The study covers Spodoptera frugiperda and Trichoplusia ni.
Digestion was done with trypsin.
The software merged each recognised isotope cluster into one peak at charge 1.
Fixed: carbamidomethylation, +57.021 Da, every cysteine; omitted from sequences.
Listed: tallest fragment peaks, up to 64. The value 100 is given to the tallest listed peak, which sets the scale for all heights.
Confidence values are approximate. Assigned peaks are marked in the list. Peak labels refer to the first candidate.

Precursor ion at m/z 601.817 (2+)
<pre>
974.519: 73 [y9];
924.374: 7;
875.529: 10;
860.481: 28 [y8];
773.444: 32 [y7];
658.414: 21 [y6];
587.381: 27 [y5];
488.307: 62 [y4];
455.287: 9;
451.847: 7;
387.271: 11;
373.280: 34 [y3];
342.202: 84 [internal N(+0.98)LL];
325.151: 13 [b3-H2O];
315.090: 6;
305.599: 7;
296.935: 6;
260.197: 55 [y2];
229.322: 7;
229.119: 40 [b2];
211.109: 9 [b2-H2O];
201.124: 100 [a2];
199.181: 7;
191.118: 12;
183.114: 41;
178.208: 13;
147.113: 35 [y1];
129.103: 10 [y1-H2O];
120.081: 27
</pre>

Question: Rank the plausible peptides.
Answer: EVNSDAVN(+0.98)LLK
Conf.: firm, 99%
Competing matches: none found

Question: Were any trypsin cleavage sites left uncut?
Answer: None present.

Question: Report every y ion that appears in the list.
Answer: y1, y2, y3, y4, y5, y6, y7, y8 and y9.

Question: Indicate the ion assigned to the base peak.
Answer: m/z 201.124 represents a2, namely the first 2 residues (EV), charge 1+, minus CO.

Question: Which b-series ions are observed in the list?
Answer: b2.